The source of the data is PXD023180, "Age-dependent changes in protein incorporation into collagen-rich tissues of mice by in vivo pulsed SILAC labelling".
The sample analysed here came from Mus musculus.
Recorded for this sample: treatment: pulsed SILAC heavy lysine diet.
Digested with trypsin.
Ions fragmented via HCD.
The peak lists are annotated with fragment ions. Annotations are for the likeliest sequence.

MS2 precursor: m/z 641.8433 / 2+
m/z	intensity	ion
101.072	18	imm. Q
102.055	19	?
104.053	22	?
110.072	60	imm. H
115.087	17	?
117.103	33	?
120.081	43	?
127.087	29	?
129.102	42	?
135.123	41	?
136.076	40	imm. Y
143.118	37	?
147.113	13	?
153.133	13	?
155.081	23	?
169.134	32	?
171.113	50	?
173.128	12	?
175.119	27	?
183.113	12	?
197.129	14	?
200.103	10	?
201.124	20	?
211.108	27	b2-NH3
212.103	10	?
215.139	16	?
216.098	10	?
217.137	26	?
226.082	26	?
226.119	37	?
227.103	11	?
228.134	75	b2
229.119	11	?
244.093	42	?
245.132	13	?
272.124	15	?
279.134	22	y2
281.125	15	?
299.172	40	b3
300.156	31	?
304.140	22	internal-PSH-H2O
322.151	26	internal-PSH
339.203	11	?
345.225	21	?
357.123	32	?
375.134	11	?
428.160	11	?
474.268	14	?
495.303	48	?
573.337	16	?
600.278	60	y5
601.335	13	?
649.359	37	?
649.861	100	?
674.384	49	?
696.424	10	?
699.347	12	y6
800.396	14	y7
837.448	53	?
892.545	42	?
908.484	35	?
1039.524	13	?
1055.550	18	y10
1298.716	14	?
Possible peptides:
* VQAALTVPSHPY	very high
Mods: none; Elemental formula: C59H91N15O17; Bonds covered: 6 of 11; Source protein: Myomesin 2 (Myom2, Q14BI5); Neutral mass: 1281.672 Da; Cleavage: one end was not made by the enzyme; Residues the ladder does not order: V1-Q2, A4-L5, P8-H10, P11-Y12